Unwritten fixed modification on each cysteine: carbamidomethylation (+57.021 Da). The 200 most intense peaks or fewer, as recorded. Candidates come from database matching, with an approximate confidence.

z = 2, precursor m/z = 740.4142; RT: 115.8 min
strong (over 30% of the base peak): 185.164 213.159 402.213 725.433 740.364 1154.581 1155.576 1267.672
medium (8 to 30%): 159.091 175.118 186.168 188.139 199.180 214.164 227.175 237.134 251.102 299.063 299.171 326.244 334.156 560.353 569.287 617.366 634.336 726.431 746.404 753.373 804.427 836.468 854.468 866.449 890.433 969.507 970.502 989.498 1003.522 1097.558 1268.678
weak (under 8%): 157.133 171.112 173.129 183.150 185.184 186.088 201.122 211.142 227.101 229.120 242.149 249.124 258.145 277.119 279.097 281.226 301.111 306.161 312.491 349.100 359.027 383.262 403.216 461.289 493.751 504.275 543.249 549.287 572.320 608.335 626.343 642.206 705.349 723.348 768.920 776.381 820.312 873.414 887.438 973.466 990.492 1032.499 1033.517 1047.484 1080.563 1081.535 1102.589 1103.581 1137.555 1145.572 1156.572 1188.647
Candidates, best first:
1. VLLGQDEPLIHVF, probability 99%
Molecular formula: C70H110N16O19
Backbone bonds with an ion: 8 of 12
Precursor neutral mass: 1478.814 Da
Specificity: one end was not made by the enzyme
Stretches of unproven order: V1-L2, P8-I10, V12-F13
Peak assignments: 213.159: b2; 185.164: a2; 1154.581: y10; 725.433: y6; 1267.672: y11; 402.213: y3; 1155.576: y10 M+1; 969.507: y8; 199.180: internal LL-CO; 1268.678: y11 M+1; 560.353: internal PLIHV; 726.431: y6 M+1; 854.468: y7; 227.175: internal LL; 237.134: internal HV; 634.336: y11^2; 299.171: internal LGQ; 186.168: a2 M+1; 1097.558: y9; 569.287: y10-NH3^2; 326.244: b3; 214.164: b2 M+1; 836.468: y7-H2O; 608.335: b11^2; 1137.555: y10-NH3; 171.112: internal LG; 383.262: b4; 549.287: y9^2; 403.216: y3 M+1; 1156.572: y10 M+2; 227.101: internal EP; 211.142: internal PL; 183.150: internal PL-CO; 186.088: internal GQ; 626.343: b6; 461.289: internal PLIH

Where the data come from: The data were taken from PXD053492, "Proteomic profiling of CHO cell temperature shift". The sample was sourced from Cricetulus griseus. Sample details: strain: CHO-K1 (monoclonal antibody producing); material: cells; medium: SFM-II; treatment: temperature shift to 31 °C. Proteins were digested with trypsin. The instrument in this experiment was Orbitrap Eclipse; ions were fragmented by HCD.